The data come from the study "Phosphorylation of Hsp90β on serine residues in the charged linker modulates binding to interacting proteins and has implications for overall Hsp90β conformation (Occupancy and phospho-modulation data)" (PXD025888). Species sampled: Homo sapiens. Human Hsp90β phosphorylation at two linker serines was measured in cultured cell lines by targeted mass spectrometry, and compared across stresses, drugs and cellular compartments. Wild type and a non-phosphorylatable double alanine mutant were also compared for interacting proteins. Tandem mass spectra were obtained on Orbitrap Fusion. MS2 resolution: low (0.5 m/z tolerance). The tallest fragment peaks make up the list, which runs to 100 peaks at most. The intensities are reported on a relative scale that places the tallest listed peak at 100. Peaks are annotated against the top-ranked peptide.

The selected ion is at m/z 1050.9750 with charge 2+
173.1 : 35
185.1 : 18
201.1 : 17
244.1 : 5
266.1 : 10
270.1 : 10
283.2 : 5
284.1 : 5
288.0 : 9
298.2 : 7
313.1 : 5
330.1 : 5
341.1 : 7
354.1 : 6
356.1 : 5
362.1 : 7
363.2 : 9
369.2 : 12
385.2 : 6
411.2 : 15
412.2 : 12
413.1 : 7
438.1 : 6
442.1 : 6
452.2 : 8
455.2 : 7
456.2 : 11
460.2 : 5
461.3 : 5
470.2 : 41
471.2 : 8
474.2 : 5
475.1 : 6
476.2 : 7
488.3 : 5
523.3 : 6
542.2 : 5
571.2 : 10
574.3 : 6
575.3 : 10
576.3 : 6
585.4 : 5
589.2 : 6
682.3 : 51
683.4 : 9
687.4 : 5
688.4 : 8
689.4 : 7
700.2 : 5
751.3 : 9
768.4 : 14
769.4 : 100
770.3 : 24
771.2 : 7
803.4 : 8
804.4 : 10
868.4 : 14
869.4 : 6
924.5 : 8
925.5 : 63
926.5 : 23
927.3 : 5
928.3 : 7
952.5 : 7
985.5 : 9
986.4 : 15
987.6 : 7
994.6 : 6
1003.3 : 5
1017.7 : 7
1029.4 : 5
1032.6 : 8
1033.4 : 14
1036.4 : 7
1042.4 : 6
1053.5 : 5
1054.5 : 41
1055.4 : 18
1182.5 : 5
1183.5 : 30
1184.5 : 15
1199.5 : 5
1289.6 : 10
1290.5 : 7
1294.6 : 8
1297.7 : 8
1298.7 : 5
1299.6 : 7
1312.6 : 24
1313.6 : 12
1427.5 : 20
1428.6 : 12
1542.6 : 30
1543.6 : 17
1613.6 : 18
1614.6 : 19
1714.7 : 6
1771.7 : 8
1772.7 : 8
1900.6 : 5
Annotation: {"a2": 173.1, "y1": 185.1, "b2": 201.1, "y2": 298.2, "b3": 330.1, "y3": 369.2, "y4-H2O": 452.2, "a5": 460.2, "y4": 470.2, "b5": 488.3, "b6-NH3": 542.2, "y5": 585.4, "y6": 682.3, "y6 isotope": 683.4, "y7-H2O": 751.3, "y7": 769.4, "y7 isotope": 770.3, "y8": 868.4, "y8 isotope": 869.4, "y9": 925.5, "y9 isotope": 926.5, "b10-H2O": 1029.4, "y10-H2O": 1036.4, "y10": 1054.5, "y10 isotope": 1055.4, "y11": 1183.5, "y11 isotope": 1184.5, "y12-H2O": 1294.6, "y12": 1312.6, "y12 isotope": 1313.6, "y13": 1427.5, "y13 isotope": 1428.6, "y14": 1542.6, "y14 isotope": 1543.6, "y15 or b16-H2O": 1613.6, "y17": 1771.7, "y17 isotope": 1772.7}
Top hit: SIEGTADDEEEGVSPDTAIR(+10) 0.99
PTMs: a heavy SILAC label on R20; Precursor error: -0.7 ppm; Intensity explained: 61%; Bonds covered: 17 of 19; Source protein: Sister chromatid cohesion protein PDS5 homolog A (PDS5A, Q29RF7); Position in protein: 638-657; Observed mass: 2099.935 Da